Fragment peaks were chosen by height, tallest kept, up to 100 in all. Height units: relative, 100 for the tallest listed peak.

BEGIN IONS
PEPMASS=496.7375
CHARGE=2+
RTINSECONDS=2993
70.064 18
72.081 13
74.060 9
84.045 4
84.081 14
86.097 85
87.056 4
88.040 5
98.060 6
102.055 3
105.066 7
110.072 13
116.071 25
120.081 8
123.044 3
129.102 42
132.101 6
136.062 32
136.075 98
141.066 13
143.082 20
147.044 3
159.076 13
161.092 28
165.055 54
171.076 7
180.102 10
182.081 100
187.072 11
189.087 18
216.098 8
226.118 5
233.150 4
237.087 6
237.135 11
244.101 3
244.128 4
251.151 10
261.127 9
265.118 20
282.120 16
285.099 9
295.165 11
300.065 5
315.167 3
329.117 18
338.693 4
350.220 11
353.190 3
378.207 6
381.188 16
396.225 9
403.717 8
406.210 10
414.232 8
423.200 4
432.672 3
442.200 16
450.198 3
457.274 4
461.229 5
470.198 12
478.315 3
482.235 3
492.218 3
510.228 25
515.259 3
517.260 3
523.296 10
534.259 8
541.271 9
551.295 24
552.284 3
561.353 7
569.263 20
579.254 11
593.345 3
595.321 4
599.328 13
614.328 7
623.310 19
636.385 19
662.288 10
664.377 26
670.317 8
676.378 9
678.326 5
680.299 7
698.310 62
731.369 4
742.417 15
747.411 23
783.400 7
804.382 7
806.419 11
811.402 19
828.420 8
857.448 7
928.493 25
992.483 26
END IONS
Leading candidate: STSGHVELY
Conf.: 99%
Modified residues: none | Molecular formula: C43H65N11O16 | Calculated monoisotopic mass: 991.4611 Da | Mass error: -0.6 ppm | Backbone bonds with an ion: 5 of 8 | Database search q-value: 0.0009 | Organism: Homo sapiens | Neutral mass: 991.460 Da
Assignments:
mz,ion
72.081,Imm-V
74.060,Imm-T
84.045,Imm-E-H2O
86.097,Imm-L/I
102.055,Imm-E
110.072,Imm-H
136.075,Imm-Y
161.092,a2
171.076,b2-H2O
182.081,y1
189.087,b2
282.120,int. SGH
295.165,y2
381.188,int. SGHV
423.200,int. GHVE
470.198,b5
541.271,a6
569.263,b6
670.317,a7
680.299,b7-H2O
698.310,b7
783.400,a8
804.382,y7
811.402,b8

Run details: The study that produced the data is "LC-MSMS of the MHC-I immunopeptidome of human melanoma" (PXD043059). Sample species: Homo sapiens. Conditions of this sample: extract: MHC class I immunoprecipitated peptides. There was no protease digestion in this experiment. The spectra were recorded on orbitrap.